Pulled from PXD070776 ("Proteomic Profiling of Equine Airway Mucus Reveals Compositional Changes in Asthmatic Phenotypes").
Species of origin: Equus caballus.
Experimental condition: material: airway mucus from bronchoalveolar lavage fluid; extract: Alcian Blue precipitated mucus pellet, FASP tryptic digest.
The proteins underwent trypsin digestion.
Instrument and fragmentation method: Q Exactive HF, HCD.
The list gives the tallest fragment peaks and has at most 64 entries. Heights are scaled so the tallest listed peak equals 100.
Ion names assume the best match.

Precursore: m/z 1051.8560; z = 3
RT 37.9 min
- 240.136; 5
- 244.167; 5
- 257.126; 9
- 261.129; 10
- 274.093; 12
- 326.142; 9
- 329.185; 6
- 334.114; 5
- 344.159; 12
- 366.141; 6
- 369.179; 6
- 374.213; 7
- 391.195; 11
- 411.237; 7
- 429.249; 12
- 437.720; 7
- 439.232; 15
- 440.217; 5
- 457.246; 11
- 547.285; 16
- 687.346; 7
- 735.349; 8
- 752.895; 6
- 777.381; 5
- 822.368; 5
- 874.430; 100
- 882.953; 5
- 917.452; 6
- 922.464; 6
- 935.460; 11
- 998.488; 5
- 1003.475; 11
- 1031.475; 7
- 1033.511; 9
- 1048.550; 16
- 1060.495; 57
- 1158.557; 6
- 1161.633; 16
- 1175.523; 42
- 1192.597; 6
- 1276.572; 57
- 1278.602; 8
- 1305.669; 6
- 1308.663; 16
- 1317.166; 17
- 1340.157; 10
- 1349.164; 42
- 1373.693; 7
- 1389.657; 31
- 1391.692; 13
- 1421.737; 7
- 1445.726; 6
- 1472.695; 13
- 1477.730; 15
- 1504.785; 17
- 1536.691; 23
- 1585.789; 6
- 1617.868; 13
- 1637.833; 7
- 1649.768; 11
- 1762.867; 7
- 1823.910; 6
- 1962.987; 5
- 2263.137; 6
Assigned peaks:
257.126 → b3
261.129 → IM(+15.99) internal
344.159 → b4
374.213 → LIM(+15.99) internal
391.195 → y3
429.249 → a5
437.720 → y8++
439.232 → b5-H2O
440.217 → b5-NH3
457.246 → b5
547.285 → y5
687.346 → b14-H2O++
752.895 → b15++
777.381 → y7
874.430 → y8
882.953 → b17++
1003.475 → y9
1060.495 → y10
1175.523 → y11
1276.572 → y12
1278.602 → b13
1317.166 → y25-CH4SO++
1340.157 → y25-H2O++
1349.164 → y25++
1373.693 → b14-H2O
1389.657 → y13
1391.692 → b14
1445.726 → y28-CH4SO++
1472.695 → y14-CH4SO
1477.730 → y28++
1504.785 → b15
1536.691 → y14
1585.789 → y15-CH4SO
1617.868 → b16
1649.768 → y15
1762.867 → y16
1962.987 → y18
Peptide: AQGSLPEVSNHASILIM(+15.99)LTDGEPTEGVTDR 99%
PTMs: oxidation on M17 | Chemical formula: C132H217N37O50S | Precursor mass error: +5.3 ppm | Backbone bonds with an ion: 18 of 29 | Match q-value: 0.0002 | Species: Equus caballus | Precursor neutral mass: 3152.546 Da